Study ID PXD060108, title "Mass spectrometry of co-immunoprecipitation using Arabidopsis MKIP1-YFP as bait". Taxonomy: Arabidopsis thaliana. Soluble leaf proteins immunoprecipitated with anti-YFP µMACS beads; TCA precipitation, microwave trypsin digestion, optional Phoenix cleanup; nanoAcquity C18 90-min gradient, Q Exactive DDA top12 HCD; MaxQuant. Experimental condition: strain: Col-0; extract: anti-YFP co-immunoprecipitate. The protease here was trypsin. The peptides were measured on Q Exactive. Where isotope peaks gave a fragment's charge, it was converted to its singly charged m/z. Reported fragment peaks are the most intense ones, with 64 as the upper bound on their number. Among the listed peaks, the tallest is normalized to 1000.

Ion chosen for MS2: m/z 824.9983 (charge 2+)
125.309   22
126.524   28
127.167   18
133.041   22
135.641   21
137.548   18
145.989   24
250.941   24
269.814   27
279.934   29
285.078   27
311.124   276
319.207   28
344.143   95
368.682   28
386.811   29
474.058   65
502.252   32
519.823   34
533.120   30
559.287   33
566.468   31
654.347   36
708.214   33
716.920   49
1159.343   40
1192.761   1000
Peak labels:
- b3+, 344.143
- y11+, 1192.761
Peptide: DDILPPIIVLQTLAK
Probability correct: 60%